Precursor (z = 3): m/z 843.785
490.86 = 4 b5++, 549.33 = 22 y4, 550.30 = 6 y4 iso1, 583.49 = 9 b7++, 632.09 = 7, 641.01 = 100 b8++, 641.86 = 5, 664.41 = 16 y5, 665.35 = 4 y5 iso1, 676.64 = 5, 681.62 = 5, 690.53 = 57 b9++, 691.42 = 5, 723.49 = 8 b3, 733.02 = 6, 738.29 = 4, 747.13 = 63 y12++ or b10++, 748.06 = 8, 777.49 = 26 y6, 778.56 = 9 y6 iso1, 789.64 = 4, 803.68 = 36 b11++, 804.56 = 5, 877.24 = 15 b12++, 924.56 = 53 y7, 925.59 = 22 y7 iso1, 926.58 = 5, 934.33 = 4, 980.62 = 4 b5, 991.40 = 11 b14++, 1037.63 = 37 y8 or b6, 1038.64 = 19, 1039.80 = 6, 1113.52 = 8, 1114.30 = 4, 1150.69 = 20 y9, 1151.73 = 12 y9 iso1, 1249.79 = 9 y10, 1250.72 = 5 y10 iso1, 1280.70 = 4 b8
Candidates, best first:
1. [iTRAQ8plex]-FRDQEGQDVLLFIDNIFR	99%
PTMs: an iTRAQ 8-plex tag on the N-terminus
Molecular formula: C108[13C]7H177N30[15N]O33
Share of listed intensity explained: 85%
Cleavages seen: 9 of 17
Order not shown by the fragments: F1-D3, Q4-E5, G6-Q7, N15-R18

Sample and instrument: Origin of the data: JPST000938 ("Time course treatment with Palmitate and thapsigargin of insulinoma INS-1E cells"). Sample origin: Rattus rattus. Sample details: material: INS-1E insulinoma cells; strain: INS-1E. The digest was prepared with trypsin. Acquired on LTQ Orbitrap Velos with CID. Fragments were measured at unit resolution, so match them within 0.5 m/z.